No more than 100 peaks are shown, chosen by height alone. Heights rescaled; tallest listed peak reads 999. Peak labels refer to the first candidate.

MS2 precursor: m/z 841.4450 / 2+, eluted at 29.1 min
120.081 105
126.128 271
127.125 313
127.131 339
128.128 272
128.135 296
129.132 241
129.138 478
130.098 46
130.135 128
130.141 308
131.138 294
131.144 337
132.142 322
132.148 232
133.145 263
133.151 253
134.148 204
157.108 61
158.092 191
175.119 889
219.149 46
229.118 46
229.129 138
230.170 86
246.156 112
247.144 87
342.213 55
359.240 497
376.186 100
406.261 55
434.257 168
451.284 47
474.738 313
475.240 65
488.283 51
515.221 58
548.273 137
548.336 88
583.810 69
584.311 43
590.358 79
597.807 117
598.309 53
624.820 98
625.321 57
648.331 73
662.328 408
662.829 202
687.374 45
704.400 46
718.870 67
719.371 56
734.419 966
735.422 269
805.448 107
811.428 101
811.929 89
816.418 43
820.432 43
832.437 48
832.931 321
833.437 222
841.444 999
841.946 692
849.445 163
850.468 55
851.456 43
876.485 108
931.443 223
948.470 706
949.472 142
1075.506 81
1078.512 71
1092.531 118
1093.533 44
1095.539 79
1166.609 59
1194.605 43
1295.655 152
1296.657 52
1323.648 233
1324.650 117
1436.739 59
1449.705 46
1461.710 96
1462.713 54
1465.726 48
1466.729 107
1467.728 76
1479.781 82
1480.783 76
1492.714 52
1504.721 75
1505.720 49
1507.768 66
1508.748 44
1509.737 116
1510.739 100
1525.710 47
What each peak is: 175.119 [y1+], 246.156 [y2+], 359.240 [y3+], 488.283 [y4+], 734.419 [y6+], 849.445 [y7+], 1092.531 [y9+], 624.820 [y10++], 434.257 [b1+], 590.358 [b2+], 704.400 [b3+], 948.470 [b5+], 474.738 [b5++], 1095.539 [b6+], 548.273 [b6++], 1194.605 [b7+], 597.807 [b7++], 1323.648 [b8+], 662.328 [b8++], 1436.739 [b9+], 718.870 [b9++], 1507.768 [b10+], 157.108 [y1-H2O+], 158.092 [y1-NH3+], 229.129 [y2-NH3+], 342.213 [y3-NH3+], 1075.506 [y9-NH3+], 687.374 [b3-NH3+], 816.418 [b4-NH3+], 931.443 [b5-NH3+], 1078.512 [b6-NH3+], 406.261 [a1+], 1166.609 [a7+], 1295.655 [a8+], 1479.781 [a10+], 832.437 [precursor-H2O++], 832.931 [precursor-NH3++], 841.444 [precursor++], 219.149 [int. FV-CO], 229.118 [int. VE], 247.144 [int. FV], 376.186 [int. FVE], 515.221 [int. RNED], 120.081 [immonium F], 126.128 [reporter], 127.125 [reporter], 127.131 [reporter], 128.128 [reporter], 128.135 [reporter], 129.132 [reporter], 129.138 [reporter], 130.135 [reporter], 130.141 [reporter], 131.138 [reporter], 131.144 [reporter], 132.142 [reporter], 132.148 [reporter], 133.145 [reporter], 133.151 [reporter], 134.148 [reporter], 475.240 [b5++ isotope], 598.309 [b7++ isotope], 625.321 [y10++ isotope], 662.829 [b8++ isotope], 719.371 [b9++ isotope], 735.422 [y6+ isotope], 833.437 [precursor-NH3++ isotope], 841.946 [precursor++ isotope], 949.472 [b5+ isotope], 1093.533 [y9+ isotope], 1296.657 [a8+ isotope], 1324.650 [b8+ isotope], 1480.783 [a10+ isotope]
Hits:
  [TMTpro]-ERNEDFVEIAR (almost certain)
Monoisotopic mass: 1680.8756 Da
Precursor error: -0.1 ppm
Protein match: Synaptojanin-1 (Synj1, Q62910)
Protein positions: 699-709
Stretches of unproven order: none

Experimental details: The biological source of the sample is Rattus norvegicus. Experimental condition: material: whole brain. Peptides were produced with trypsin as the protease. Acquisition details: instrument Orbitrap Fusion, fragmentation HCD.